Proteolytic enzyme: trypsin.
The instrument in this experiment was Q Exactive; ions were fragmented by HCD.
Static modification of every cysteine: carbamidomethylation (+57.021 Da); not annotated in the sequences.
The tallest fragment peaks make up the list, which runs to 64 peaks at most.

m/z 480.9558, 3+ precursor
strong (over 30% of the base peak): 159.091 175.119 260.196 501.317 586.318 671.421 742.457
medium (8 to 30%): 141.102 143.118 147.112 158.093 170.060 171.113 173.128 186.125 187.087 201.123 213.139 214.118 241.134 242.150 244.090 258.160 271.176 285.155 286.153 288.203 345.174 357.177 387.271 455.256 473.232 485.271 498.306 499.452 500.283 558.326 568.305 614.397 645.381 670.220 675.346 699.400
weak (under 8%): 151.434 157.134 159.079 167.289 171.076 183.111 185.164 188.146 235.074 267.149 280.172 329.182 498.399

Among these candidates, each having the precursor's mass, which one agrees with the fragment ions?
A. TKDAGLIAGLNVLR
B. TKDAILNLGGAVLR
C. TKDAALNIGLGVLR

Answer: A
Matched b and y ions per candidate: 11 for A, 4 for B and 5 for C.

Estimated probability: 99%
Matched peaks:
  143.118 internal GL-CO
  158.093 y1-NH3
  171.113 internal GL
  175.119 y1
  186.125 internal NV-CO
  214.118 internal NV
  242.150 internal AGL
  244.090 internal DAG
  271.176 y2-NH3
  285.155 internal GLN
  288.203 y2
  345.174 b3
  357.177 internal DAGL
  387.271 y3
  473.232 b5
  501.317 y4
  558.326 a6
  568.305 b6-H2O
  586.318 b6
  614.397 y5
  671.421 y6
  699.400 b7
  742.457 y7